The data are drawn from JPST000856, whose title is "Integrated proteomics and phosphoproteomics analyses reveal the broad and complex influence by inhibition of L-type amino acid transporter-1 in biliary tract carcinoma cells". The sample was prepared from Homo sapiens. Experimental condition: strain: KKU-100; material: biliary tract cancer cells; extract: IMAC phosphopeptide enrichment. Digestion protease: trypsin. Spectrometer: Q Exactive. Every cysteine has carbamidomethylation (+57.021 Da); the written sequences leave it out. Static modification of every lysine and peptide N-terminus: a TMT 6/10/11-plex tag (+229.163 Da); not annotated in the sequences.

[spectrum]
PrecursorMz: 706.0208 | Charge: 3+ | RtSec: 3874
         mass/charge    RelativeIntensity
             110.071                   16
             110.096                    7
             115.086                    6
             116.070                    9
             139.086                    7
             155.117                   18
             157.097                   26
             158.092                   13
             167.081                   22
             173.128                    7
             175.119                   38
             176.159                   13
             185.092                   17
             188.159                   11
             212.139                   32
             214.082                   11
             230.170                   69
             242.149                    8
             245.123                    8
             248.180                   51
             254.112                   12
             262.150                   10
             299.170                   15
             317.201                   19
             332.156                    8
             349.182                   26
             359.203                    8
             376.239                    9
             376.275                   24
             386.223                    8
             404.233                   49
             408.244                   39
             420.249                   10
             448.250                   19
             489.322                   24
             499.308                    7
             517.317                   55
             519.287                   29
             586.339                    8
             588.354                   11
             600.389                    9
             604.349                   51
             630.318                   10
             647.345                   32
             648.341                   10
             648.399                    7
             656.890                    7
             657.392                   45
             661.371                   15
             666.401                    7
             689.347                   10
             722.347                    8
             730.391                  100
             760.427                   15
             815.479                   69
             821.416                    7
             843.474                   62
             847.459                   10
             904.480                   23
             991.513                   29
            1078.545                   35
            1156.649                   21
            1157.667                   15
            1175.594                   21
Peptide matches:
1. SSISGS[Phospho]LPSSGSLQAVSSR | 99%
Mods: phosphorylation on S6
Share of listed intensity explained: 64%
Cleavages seen: 17 of 18
From protein: Rab11 family-interacting protein 5 (RAB11FIP5, Q9BXF6)
Position in protein: 356-374
Observed mass: 2115.041 Da
Order taken from the database: S6-L7
Fragment assignments: internal PS-CO (157.097) | y1-NH3 (158.092) | internal PS-H2O (167.081) | y1 (175.119) | internal PS (185.092) | cleaved tag (230.170) | internal LQ (242.149) | y2-NH3 (245.123) | y2 (262.150) | internal QAV (299.170) | b1 (317.201) | y3-NH3 (332.156) | y3 (349.182) | a2 (376.239) | b2-H2O (386.223) | b2 (404.233) | y4 (448.250) | a3 (489.322) | b3-H2O (499.308) | b3 (517.317) | y5 (519.287) | b4-H2O (586.339) | b4 (604.349) | y6-NH3 (630.318) | y6 (647.345) | b5 (661.371) | b6-H3PO4 (730.391) | y7 (760.427) | b7-H3PO4 (843.474) | y8 (847.459) | y9 (904.480) | y10 (991.513) | y11 (1078.545) | y12 (1175.594)